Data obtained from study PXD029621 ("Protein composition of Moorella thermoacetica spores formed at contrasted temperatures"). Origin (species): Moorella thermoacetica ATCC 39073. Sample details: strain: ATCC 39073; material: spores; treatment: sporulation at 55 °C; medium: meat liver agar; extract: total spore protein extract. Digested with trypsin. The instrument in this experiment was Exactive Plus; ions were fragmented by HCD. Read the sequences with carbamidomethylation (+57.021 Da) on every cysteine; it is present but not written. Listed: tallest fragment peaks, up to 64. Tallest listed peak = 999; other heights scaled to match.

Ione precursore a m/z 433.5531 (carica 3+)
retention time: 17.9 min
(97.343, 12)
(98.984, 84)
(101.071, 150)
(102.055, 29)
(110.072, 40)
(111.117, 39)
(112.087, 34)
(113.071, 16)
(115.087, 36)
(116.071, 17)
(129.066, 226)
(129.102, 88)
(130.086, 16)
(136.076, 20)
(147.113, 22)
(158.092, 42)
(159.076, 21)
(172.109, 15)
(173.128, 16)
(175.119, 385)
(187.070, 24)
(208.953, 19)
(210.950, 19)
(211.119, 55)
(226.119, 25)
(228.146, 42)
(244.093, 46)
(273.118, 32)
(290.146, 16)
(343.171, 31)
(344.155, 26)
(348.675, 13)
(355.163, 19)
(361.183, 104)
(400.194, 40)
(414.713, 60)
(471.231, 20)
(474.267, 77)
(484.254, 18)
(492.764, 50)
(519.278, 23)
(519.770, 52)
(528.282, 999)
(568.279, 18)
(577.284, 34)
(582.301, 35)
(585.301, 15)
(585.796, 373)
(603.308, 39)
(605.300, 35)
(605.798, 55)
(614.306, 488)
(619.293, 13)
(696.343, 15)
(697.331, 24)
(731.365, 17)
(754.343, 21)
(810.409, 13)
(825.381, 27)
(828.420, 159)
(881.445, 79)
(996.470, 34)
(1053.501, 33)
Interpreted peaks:
y1 +R	175.12
y2 +D	290.15
y3 +A	361.18
y4 +I	474.27
y5 +E	603.31
y6 +Q	731.37
y7 +P	828.42
y7(2+)	414.71
y8(2+) +R	492.76
y9(2+) +A	528.28
y10(2+) +D	585.80
y11(2+) +G	614.31
b2 +AG	129.07
b3 +D	244.09
b5 +AR	471.23
b6 +P	568.28
b7 +Q	696.34
b7(2+)	348.68
b8 +E	825.38
y1-NH3	158.09
y2-NH3	273.12
y3-H2O	343.17
y3-NH3	344.16
y5-H2O	585.30
y7-H2O	810.41
y8-NH3(2+)	484.25
y9-H2O(2+)	519.28
y9-NH3(2+)	519.77
y10-NH3(2+)	577.28
y11-H2O(2+)	605.30
y11-NH3(2+)	605.80
a2	101.07
int DA-CO	159.08
int DA	187.07
int PQ	226.12
int AR	228.15
int PQE	355.16
int GDAR	400.19
imm E	102.06
imm R-NH3	112.09
First choice: AGDARPQEIADR, probability 99%
Chemical formula: C52H87N19O20
Mass error: -0.0 ppm
Intensity explained: 84%
Bonds covered: 11 of 11